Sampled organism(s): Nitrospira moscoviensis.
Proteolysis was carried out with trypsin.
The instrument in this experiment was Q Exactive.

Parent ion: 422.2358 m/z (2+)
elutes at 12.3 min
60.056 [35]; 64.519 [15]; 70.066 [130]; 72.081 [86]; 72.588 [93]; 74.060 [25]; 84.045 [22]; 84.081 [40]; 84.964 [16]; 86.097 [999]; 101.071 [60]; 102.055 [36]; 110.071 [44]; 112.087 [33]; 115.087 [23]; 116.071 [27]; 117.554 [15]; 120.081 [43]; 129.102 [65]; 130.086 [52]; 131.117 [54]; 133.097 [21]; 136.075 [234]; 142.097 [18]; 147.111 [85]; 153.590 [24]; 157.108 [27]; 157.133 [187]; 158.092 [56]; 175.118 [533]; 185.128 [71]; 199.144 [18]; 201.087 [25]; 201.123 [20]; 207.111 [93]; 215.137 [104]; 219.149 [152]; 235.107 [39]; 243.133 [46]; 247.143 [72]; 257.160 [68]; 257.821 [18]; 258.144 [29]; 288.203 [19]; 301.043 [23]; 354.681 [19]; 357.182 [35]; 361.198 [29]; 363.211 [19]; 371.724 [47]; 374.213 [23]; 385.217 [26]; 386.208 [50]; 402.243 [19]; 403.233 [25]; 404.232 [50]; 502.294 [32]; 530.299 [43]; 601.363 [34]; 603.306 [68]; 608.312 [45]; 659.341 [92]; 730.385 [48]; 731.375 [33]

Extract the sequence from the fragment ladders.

Precursor: m/z 422.2358; charge: 2+; neutral mass: 842.457 Da.

Starting from water plus a proton (19.018), the y series reads from the C-terminus:
y1 175.118: +156.100 = R
y2 288.203: +113.085 = L/I
y3 402.243: +114.040 = N
y4 530.299: +128.056 = Q
y5 659.341: +129.042 = E
y6 730.385: +71.044 = A
Interval from the last y ion to the full peptide (MH+): 113.08 = L/I

Sequence matched: LAEQNIR (theoretical mass 842.461 Da). The steps do not tell L from I, so the letters chosen there are not shown by the ladders.

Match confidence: 99%
Ions assigned:
ion	m/z
imm. E-H2O	84.05
imm. L/I	86.10
imm. Q	101.07
imm. E	102.06
imm. R-NH3	112.09
y1-H2O+	157.11
a2+	157.13
y1-NH3+	158.09
y1+	175.12
b2+	185.13
internal AE	201.09
y2+	288.20
y6-NH3++	357.18
y3-NH3+	385.22
y3+	402.24
y4+	530.30
y5+	659.34
y6+	730.39